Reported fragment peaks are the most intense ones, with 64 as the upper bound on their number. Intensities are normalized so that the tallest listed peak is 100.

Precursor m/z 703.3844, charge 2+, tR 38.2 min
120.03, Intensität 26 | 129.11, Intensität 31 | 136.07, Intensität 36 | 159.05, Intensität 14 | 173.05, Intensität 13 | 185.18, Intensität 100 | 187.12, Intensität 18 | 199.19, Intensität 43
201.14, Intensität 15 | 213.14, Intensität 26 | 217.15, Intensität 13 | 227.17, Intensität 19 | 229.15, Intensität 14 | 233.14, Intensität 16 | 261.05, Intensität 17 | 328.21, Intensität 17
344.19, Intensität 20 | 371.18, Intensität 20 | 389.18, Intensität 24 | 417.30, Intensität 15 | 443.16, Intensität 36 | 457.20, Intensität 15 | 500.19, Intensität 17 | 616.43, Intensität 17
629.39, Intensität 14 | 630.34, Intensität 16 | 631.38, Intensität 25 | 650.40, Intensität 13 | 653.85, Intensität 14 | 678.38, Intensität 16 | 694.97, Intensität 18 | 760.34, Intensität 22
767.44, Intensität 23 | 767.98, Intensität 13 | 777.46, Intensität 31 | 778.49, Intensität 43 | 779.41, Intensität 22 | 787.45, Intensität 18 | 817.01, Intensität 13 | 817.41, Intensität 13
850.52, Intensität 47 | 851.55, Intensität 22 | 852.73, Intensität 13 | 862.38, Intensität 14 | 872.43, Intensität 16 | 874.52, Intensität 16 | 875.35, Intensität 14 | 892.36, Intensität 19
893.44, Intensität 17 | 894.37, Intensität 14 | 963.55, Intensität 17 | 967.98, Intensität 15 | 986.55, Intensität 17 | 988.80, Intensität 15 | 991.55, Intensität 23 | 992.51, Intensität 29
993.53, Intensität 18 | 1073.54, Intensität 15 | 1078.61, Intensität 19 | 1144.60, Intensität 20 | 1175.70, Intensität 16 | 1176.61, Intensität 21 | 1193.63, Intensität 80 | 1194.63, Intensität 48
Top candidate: VIDDLFSVQIEK (confidence 0.99)
Modifications: none
Molecular formula: C64H104N14O21
Monoisotopic mass: 1404.7500 Da
Mass error: +3.0 ppm
Explained intensity: 38%
Bonds covered: 7 of 11
Neutral mass: 1404.754 Da
Residues the ladder does not order: F6-S7, V8-Q9, I10-K12
Explained peaks:
120.03  F immonium
129.11  y1-H2O
185.18  a2
213.14  b2
328.21  b3
389.18  y3
443.16  b4
616.43  y5
653.85  y11^2
850.52  y7
851.55  y7 13C
963.55  y8
1078.61  y9
1176.61  y10-NH3
1193.63  y10
1194.63  y10 13C

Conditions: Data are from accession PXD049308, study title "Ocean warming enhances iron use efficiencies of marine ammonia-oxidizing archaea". Source species: Nitrosopumilus maritimus SCM1. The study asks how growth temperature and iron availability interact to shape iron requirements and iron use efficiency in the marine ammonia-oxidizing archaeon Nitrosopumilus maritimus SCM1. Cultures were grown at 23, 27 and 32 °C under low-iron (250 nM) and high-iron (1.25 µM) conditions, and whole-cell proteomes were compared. Digestion protease: trypsin. Data were collected on Orbitrap Fusion. Expect fragment mass errors of up to 0.5 m/z.